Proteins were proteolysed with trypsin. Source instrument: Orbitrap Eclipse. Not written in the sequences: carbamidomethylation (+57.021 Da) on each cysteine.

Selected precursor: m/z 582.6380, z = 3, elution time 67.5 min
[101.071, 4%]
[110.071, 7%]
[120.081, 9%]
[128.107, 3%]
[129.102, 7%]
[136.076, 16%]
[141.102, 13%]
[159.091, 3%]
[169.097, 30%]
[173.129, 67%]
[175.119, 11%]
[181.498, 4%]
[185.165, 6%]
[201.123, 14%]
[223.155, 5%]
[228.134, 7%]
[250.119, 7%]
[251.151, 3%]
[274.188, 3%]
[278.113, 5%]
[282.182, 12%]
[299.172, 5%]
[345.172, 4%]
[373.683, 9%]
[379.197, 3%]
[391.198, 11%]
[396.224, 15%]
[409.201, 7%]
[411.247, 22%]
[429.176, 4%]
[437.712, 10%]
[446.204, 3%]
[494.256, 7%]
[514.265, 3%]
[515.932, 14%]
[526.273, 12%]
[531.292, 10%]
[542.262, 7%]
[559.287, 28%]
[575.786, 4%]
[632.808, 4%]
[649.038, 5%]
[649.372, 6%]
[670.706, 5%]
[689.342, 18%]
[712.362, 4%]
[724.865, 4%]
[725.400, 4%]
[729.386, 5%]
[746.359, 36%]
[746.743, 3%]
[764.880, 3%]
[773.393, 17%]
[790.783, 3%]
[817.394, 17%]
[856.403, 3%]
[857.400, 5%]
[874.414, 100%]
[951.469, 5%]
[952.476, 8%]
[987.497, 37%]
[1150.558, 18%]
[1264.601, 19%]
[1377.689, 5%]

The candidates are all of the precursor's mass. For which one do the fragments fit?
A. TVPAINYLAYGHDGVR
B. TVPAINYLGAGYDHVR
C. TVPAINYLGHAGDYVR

Chosen: B (TVPAINYLGAGYDHVR). Looking at matched b and y ions, we get 15 for A, 22 for B and 17 for C.

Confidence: 99%
Assigned peaks:
y1 175.119
y2 274.188
y3 411.247
y4 526.273
y5 689.342
y5++ 345.172
y6 746.359
y6++ 373.683
y7 817.394
y7++ 409.201
y8 874.414
y8++ 437.712
y9 987.497
y9++ 494.256
y10 1150.558
y10++ 575.786
y11 1264.601
y11++ 632.808
y12 1377.689
y13++ 724.865
y14++ 773.393
y14+++ 515.932
b2 201.123
y8-H2O 856.403
y14-NH3++ 764.880
a2 173.129
int. PA-CO 141.102
int. PA 169.097
int. IN 228.134
int. NY-CO 250.119
int. NY 278.113
int. PAI 282.182
int. AIN 299.172
int. INY 391.198
int. PAIN 396.224
int. PAINY 559.287
imm(H) 110.071
imm(Y) 136.076